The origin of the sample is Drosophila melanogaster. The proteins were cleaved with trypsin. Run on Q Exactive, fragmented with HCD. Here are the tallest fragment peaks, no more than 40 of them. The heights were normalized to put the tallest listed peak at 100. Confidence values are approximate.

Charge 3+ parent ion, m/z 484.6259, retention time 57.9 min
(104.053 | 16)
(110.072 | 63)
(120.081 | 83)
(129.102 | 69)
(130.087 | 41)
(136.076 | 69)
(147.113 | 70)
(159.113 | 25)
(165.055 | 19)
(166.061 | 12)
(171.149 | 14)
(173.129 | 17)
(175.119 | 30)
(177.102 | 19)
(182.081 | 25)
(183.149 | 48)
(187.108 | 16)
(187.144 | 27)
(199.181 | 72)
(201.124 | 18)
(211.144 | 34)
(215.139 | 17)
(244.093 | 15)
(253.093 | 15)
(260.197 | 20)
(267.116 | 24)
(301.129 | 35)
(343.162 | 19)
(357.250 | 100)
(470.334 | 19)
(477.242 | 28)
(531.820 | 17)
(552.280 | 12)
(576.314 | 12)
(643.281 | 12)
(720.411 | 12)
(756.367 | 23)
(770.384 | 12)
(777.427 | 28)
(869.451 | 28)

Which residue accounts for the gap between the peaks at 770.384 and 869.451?
The spacing comes out at 99.067. That corresponds to valine (V), residue mass 99.068.

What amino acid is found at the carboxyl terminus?
Lysine, i.e. K.

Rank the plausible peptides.
LIYHDQVIIPLK (near certain)

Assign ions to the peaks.
110.072 → immonium H
129.102 → y1-H2O
130.087 → y1-NH3
136.076 → immonium Y
147.113 → y1
183.149 → internal-IP-CO
199.181 → a2
211.144 → internal-IP
244.093 → internal-DQ
253.093 → internal-HD
260.197 → y2
301.129 → internal-YH
343.162 → internal-DQV
357.250 → y3
470.334 → y4
531.820 → y9 2+
770.384 → b6
869.451 → b7

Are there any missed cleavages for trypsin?
None.

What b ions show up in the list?
b6 and b7.

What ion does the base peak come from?
It is y3 at m/z 357.250: the last 3 residues (PLK), charge 1+.